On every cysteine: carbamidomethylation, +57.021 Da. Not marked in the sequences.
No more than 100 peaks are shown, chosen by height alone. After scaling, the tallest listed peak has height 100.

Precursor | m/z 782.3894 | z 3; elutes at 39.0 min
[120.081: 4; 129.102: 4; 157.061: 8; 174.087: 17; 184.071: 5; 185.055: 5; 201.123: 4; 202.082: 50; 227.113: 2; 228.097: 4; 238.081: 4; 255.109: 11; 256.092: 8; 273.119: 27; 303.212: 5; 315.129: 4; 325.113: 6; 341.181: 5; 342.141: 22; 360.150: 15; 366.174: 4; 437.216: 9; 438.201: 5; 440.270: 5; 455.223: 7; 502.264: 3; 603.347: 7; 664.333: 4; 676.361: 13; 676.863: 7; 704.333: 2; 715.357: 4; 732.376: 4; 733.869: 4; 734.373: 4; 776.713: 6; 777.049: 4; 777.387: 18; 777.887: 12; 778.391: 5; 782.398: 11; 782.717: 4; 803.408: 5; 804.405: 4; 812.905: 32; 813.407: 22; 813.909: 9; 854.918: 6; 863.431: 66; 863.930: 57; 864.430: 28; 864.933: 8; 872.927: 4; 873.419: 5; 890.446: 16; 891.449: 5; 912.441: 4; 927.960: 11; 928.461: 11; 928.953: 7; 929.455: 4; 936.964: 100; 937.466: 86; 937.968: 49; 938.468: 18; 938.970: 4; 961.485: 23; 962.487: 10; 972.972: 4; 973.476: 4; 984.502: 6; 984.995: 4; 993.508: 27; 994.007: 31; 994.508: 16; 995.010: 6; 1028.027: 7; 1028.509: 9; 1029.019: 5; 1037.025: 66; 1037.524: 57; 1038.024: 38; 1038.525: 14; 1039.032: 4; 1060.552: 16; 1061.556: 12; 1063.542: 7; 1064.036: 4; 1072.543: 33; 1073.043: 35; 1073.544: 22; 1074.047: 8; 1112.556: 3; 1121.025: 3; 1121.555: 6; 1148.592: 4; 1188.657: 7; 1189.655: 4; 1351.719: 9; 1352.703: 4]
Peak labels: {"303.212": "y2 +RK", "440.270": "y3 +H", "603.347": "y4 +Y", "732.376": "y5 +E", "803.408": "y6 +A", "890.446": "y7 +S", "961.485": "y8 +A", "1060.552": "y9 +V", "1188.657": "y10 +K", "1351.719": "y11 +Y", "676.361": "y11++", "733.869": "y12++ +D", "777.387": "y13++ +S", "812.905": "y14++ +A", "863.431": "y15++ +T", "936.964": "y16++ +F", "993.508": "y17++ +L", "1037.025": "y18++ +S", "1072.543": "y19++ +A", "202.082": "b2 +NS", "273.119": "b3 +A", "360.150": "b4 +S", "129.102": "y1-H2O", "715.357": "y5-NH3", "873.419": "y7-NH3", "437.216": "y7-NH3++", "854.918": "y15-NH3++", "927.960": "y16-H2O++", "984.502": "y17-H2O++", "1028.027": "y18-H2O++", "1028.509": "y18-NH3++", "1063.542": "y19-H2O++", "184.071": "b2-H2O", "185.055": "b2-NH3", "255.109": "b3-H2O", "256.092": "b3-NH3", "342.141": "b4-H2O", "455.223": "b5-H2O", "704.333": "b7-NH3", "174.087": "a2", "776.713": "parent-NH3+++", "201.123": "internal SL", "120.081": "imm. F", "676.863": "y11++ iso1", "734.373": "y12++ iso1", "777.049": "parent-NH3+++ iso1", "777.887": "y13++ iso1", "778.391": "y13++ iso2", "804.405": "y6 iso1", "813.407": "y14++ iso1", "813.909": "y14++ iso2", "863.930": "y15++ iso1", "864.430": "y15++ iso2", "864.933": "y15++ iso3", "891.449": "y7 iso1", "928.461": "y16-H2O++ iso1", "937.466": "y16++ iso1", "937.968": "y16++ iso2", "938.468": "y16++ iso3", "962.487": "y8 iso1", "994.007": "y17++ iso1", "994.508": "y17++ iso2", "995.010": "y17++ iso3", "1029.019": "y18-NH3++ iso1", "1037.524": "y18++ iso1", "1038.024": "y18++ iso2", "1038.525": "y18++ iso3", "1061.556": "y9 iso1", "1064.036": "y19-H2O++ iso1", "1073.043": "y19++ iso1", "1073.544": "y19++ iso2", "1074.047": "y19++ iso3", "1189.655": "y10 iso1"}
Peptide: NSASLFTASDYKVASAEYHRK (confidence 99%)
Mods: none
Chemical formula: C103H157N29O34
Calculated mass: 2344.1448 Da
Mass error: +0.7 ppm
Intensity explained: 91%
Organism: Homo sapiens
Measured neutral mass: 2344.146 Da

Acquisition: The sample under study is from Homo sapiens. Enzyme: trypsin. Dissociation method: HCD.